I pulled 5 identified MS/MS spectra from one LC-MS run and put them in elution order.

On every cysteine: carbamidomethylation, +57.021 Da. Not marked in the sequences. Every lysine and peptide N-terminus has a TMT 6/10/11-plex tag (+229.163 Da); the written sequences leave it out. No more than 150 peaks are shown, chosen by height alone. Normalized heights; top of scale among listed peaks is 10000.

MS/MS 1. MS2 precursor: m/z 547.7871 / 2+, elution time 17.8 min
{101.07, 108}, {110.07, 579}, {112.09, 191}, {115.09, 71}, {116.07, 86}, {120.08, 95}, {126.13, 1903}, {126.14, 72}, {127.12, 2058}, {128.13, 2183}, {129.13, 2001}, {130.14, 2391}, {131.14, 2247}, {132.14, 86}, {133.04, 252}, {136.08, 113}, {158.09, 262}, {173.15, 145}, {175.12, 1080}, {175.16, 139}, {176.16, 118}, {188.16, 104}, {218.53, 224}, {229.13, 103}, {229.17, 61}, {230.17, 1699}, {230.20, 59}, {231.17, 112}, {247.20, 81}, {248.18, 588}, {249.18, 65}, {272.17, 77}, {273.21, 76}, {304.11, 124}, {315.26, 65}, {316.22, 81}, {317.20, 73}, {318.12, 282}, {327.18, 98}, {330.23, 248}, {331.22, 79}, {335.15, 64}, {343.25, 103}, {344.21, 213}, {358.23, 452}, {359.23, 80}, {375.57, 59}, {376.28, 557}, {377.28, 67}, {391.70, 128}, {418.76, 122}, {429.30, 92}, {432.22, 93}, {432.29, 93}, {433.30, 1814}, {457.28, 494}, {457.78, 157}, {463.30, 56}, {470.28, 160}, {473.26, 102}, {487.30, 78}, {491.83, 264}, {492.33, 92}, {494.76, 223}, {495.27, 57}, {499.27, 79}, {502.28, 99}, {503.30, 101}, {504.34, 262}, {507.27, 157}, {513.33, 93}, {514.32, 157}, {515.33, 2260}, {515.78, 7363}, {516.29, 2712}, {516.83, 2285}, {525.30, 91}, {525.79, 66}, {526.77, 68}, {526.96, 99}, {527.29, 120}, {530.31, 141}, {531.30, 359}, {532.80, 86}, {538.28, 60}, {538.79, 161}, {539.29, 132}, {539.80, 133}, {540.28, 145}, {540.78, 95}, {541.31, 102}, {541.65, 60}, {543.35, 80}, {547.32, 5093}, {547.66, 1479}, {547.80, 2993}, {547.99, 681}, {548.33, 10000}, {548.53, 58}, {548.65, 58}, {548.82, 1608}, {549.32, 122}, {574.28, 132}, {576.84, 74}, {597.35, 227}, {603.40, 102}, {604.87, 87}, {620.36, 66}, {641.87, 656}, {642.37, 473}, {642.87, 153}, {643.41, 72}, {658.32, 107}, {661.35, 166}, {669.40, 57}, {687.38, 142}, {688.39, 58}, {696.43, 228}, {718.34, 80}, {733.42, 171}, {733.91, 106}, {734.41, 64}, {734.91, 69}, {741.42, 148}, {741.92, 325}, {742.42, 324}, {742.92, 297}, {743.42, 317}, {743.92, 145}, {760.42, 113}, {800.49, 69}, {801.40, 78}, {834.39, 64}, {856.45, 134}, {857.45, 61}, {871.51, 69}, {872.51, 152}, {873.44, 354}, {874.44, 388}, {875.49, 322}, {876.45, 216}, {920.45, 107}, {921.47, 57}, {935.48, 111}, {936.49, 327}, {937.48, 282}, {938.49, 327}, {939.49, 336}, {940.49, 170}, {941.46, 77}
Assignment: NLGM[Oxidation]VCR, probability 0.90
Chemical formula: C41[13C]4H80N13[15N]O13S2
Theoretical neutral mass: 1093.5575 Da
Explained intensity: 38%
Matched peaks: 112.09: Imm-R-NH3, 126.13: reporter ion, 127.12: reporter ion, 128.13: reporter ion, 129.13: reporter ion, 130.14: reporter ion, 131.14: reporter ion, 132.14: reporter ion M+1, 133.04: Imm-C(cam), 158.09: y1-NH3, 175.12: y1, 230.17: intact tag, 231.17: intact tag M+1, 316.22: a1, 318.12: y2-NH3, 335.15: y2, 344.21: b1, 429.30: a2, 514.32: b3, 515.78: precursor-CH4SO(2+), 516.29: precursor-CH4SO(2+) M+1, 574.28: y5-CH4SO, 597.35: b4-CH4SO, 661.35: b4, 696.43: b5-CH4SO, 760.42: b5, 856.45: b6-CH4SO, 857.45: b6-CH4SO M+1, 920.45: b6

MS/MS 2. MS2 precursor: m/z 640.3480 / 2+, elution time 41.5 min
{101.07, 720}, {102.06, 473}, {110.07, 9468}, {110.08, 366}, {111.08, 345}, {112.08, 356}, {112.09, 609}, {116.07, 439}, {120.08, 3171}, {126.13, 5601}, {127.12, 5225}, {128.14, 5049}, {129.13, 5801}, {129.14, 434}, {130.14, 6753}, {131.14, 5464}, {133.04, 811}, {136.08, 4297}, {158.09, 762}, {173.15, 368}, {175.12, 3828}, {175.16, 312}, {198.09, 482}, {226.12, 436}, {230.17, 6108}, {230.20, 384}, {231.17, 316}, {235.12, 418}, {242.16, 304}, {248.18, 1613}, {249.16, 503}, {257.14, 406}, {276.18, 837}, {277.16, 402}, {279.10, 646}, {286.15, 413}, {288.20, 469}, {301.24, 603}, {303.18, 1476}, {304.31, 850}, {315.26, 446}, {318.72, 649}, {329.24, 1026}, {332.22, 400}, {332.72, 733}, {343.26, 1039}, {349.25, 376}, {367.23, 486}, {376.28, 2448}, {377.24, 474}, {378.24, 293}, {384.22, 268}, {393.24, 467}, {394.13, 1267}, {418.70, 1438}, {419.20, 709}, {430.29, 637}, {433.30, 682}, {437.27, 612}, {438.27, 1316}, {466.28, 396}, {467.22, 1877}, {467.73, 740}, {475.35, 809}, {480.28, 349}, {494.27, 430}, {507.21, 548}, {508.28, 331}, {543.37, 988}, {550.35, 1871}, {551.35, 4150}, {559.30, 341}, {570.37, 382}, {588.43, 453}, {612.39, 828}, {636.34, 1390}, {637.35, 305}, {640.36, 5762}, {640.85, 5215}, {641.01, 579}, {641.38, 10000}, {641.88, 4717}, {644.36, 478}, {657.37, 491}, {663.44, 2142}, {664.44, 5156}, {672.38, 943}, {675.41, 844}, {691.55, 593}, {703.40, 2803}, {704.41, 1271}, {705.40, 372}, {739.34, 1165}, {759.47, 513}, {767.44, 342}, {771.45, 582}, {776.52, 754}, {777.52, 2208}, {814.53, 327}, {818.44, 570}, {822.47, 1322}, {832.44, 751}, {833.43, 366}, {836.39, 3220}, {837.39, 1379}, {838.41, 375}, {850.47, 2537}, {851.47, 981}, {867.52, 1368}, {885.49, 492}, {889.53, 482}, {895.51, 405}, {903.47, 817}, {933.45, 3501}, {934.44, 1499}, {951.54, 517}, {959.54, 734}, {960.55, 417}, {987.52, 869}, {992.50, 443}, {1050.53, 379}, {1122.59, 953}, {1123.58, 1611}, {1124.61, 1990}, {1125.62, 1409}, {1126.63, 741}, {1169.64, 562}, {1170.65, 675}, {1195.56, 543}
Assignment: FMQPVCLR, probability 0.90
Chemical formula: C54[13C]4H95N14[15N]O13S2
Theoretical neutral mass: 1278.6780 Da
Explained intensity: 30%
Matched peaks: 101.07: Imm-Q, 112.09: Imm-R-NH3, 120.08: Imm-F, 126.13: reporter ion, 127.12: reporter ion, 128.14: reporter ion, 129.13: reporter ion, 129.14: reporter ion, 130.14: reporter ion, 131.14: reporter ion, 133.04: Imm-C(cam), 158.09: y1-NH3, 175.12: y1, 230.17: intact tag, 231.17: intact tag M+1, 288.20: y2, 349.25: a1, 377.24: b1, 480.28: a2, 508.28: b2, 636.34: b3, 637.35: b3 M+1, 644.36: y5, 832.44: b5, 903.47: y7, 992.50: b6

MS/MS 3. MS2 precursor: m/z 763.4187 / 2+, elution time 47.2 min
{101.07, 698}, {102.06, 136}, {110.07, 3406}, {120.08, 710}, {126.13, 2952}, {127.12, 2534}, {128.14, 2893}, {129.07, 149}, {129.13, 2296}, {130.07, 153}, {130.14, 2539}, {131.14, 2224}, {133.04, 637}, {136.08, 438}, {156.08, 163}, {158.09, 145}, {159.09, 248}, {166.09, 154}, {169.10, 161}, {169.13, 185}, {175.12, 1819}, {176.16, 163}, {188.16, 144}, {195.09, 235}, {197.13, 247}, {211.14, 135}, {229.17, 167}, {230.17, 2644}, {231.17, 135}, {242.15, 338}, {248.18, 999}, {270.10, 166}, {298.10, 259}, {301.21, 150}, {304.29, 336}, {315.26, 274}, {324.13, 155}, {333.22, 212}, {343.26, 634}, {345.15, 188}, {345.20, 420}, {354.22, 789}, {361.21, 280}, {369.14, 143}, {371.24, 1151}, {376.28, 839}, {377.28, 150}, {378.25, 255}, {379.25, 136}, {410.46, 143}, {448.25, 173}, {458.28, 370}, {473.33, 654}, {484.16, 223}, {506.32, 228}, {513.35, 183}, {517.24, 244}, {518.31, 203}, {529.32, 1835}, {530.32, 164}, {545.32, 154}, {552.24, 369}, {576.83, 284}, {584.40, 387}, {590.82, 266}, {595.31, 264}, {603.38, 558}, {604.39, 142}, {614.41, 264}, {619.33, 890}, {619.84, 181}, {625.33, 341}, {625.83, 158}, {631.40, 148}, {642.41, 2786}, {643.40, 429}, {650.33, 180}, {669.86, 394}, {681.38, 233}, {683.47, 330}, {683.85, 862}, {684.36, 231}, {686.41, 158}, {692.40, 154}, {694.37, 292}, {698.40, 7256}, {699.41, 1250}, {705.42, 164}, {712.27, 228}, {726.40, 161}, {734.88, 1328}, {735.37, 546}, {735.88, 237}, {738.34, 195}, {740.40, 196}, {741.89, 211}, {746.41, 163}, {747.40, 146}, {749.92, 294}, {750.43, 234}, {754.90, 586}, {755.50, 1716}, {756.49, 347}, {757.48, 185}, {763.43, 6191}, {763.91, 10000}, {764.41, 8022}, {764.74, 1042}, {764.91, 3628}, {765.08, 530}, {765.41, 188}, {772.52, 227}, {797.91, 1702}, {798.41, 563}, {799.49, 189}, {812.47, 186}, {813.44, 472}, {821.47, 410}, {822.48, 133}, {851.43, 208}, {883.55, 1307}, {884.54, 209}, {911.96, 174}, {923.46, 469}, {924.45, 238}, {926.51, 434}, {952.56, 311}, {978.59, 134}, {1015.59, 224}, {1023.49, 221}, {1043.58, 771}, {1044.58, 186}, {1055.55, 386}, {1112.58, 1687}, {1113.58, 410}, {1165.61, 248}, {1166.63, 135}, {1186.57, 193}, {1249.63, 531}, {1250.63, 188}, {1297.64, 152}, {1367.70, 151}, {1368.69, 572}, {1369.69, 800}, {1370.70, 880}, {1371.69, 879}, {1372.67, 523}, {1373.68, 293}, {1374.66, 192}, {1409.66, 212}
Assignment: MSFVNDLTITR, probability 0.90
Chemical formula: C64[13C]4H113N16[15N]O20S
Theoretical neutral mass: 1524.8173 Da
Explained intensity: 22%
Matched peaks: 120.08: Imm-F, 126.13: reporter ion, 127.12: reporter ion, 128.14: reporter ion, 129.13: reporter ion, 130.14: reporter ion, 131.14: reporter ion, 158.09: y1-NH3, 175.12: y1, 230.17: intact tag, 231.17: intact tag M+1, 333.22: a1, 361.21: b1, 371.24: y3-H2O, 448.25: b2, 595.31: b3, 603.38: y5, 604.39: y5 M+1, 694.37: b4, 754.90: precursor-NH3(2+), 923.46: b6, 1165.61: y10, 1166.63: y10 M+1

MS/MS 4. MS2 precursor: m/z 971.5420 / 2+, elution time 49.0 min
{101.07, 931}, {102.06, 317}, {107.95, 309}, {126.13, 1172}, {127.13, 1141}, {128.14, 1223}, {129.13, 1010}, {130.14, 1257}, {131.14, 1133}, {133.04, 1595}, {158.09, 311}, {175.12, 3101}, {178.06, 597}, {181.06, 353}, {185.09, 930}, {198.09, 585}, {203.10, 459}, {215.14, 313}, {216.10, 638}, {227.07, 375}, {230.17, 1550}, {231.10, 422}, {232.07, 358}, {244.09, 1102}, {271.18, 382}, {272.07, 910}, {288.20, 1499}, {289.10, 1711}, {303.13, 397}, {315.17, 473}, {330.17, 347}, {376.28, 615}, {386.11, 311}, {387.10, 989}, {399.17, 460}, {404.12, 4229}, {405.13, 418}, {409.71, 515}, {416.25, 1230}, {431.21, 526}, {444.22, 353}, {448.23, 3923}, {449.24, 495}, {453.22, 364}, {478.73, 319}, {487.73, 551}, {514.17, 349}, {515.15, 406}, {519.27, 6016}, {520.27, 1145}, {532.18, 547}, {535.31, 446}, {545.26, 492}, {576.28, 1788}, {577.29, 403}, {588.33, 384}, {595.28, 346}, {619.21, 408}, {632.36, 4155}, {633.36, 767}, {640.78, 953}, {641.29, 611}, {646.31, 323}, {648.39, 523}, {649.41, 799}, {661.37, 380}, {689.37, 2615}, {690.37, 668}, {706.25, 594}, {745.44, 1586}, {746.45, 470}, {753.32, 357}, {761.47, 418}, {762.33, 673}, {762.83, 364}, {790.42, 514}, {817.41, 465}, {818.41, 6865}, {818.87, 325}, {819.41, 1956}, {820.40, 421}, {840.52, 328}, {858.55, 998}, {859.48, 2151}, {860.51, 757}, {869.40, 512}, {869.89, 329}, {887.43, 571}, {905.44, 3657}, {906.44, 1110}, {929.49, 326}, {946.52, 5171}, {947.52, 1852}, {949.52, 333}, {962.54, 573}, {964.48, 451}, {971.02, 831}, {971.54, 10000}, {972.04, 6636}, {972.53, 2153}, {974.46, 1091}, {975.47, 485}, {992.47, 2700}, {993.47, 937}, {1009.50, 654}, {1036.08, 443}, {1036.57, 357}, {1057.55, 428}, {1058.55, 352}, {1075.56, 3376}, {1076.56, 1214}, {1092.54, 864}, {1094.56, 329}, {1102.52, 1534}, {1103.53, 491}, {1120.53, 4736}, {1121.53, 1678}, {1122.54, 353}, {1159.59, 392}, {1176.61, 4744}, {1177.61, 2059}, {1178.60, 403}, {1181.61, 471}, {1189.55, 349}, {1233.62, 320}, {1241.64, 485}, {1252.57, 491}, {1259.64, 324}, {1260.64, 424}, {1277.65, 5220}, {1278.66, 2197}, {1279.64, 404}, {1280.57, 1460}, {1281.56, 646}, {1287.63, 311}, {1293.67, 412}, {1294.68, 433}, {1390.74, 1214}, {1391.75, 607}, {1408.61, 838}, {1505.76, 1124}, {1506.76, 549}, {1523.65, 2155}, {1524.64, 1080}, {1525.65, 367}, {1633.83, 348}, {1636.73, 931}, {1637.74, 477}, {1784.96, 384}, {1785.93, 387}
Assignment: FGTLLSGSWDTTAK, probability 0.99
Chemical formula: C83[13C]8H142N18[15N]2O26
Theoretical neutral mass: 1941.0613 Da
Explained intensity: 28%
Protein: Phospholipase A-2-activating protein (Plaa, P54319)
Matched peaks: 126.13: reporter ion, 127.13: reporter ion, 128.14: reporter ion, 129.13: reporter ion, 130.14: reporter ion, 131.14: reporter ion, 230.17: intact tag, 376.28: y1, 416.25: b2-H2O, 519.27: y7(2+), 535.31: b3, 648.39: b4, 649.41: y4, 761.47: b5, 962.54: precursor-H2O(2+), 971.54: precursor(2+), 972.04: precursor(2+) M+1, 972.53: precursor(2+) M+2, 1094.56: y8, 1181.61: y9, 1277.65: y10-NH3, 1278.66: y10-NH3 M+1, 1293.67: b10, 1294.68: y10, 1390.74: y11-NH3, 1391.75: y11-NH3 M+1

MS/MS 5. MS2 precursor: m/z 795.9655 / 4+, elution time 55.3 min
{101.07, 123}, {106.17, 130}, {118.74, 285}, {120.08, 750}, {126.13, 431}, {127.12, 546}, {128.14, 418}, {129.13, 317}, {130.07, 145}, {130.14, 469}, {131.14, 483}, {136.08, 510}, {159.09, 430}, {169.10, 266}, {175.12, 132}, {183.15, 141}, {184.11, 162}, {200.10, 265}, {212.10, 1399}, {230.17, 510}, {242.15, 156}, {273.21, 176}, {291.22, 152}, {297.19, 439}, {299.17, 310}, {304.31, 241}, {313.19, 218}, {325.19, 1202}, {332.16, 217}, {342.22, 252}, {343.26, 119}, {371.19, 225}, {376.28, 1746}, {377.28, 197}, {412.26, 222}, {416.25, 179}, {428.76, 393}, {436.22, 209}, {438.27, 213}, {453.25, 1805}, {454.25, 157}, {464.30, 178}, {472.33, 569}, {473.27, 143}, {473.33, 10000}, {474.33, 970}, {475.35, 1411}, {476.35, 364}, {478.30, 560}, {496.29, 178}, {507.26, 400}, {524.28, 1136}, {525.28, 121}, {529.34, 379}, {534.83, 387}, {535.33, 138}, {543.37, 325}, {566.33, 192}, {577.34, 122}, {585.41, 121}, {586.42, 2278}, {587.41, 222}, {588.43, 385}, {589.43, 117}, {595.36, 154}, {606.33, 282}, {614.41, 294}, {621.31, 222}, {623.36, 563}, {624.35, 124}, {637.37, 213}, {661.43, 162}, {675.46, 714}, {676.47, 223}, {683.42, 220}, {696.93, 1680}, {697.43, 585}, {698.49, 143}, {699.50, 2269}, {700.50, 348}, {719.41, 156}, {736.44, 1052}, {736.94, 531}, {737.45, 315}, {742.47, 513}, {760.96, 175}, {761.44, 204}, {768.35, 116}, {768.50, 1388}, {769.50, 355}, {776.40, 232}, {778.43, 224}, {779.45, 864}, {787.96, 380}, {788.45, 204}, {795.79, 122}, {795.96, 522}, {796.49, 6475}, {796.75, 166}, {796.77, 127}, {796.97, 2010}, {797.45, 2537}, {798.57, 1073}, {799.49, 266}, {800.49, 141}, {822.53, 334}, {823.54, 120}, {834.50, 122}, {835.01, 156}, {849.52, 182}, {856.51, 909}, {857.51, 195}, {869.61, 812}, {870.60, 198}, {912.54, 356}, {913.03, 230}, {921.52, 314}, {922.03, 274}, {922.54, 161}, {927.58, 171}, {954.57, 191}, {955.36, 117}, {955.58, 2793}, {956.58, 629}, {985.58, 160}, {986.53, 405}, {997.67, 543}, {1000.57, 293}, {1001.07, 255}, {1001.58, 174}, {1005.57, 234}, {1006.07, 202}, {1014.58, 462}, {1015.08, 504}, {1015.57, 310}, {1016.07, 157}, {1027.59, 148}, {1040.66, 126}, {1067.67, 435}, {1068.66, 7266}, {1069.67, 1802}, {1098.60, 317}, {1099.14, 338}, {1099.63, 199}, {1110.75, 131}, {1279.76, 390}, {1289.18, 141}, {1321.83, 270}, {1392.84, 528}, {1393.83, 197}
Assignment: DVEILLDSKPVSSWPAYFSIVK, probability 0.99
Chemical formula: C142[13C]12H241N28[15N]3O40
Theoretical neutral mass: 3179.8091 Da
Explained intensity: 19%
Protein: Laminin subunit alpha-4 (Lama4, F1LTF8)
Matched peaks: 120.08: Imm-F, 126.13: reporter ion, 127.12: reporter ion, 128.14: reporter ion, 129.13: reporter ion, 130.14: reporter ion, 131.14: reporter ion, 136.08: Imm-Y, 159.09: Imm-W, 230.17: intact tag, 376.28: y1, 377.28: y1 M+1, 475.35: y2, 476.35: y2 M+1, 577.34: y8(2+), 588.43: y3, 589.43: y3 M+1, 675.46: y4, 676.47: y4 M+1, 736.44: b9(2+), 736.94: b9(2+) M+1, 737.45: b9(2+) M+2, 795.96: precursor(4+), 799.49: b5, 800.49: b5 M+1, 822.53: y5, 823.54: y5 M+1, 834.50: b11(2+), 912.54: b13-H2O(2+), 913.03: b13-NH3(2+), 921.52: b13(2+), 922.03: b13(2+) M+1, 922.54: b13(2+) M+2, 985.58: y6, 1005.57: b14-H2O(2+), 1006.07: b14-H2O(2+) M+1, 1014.58: b14(2+), 1015.08: b14(2+) M+1, 1027.59: b7, 1098.60: b16(2+)

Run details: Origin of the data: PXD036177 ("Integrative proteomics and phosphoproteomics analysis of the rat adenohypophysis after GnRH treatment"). The sample was prepared from Rattus norvegicus. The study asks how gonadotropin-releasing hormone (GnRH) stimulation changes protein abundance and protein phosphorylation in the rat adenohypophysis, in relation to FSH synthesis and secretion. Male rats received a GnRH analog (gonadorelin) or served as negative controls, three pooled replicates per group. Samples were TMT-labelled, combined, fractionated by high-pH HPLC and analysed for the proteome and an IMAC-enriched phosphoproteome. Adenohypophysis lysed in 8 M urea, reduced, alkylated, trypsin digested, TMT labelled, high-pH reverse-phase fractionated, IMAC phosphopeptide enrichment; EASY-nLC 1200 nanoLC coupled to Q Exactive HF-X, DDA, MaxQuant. Sample details: material: adenohypophysis; multiplexed conditions: negative control and GnRH (gonadorelin) treated. Enzyme used for proteolysis: trypsin. Fragmentation was carried out by HCD.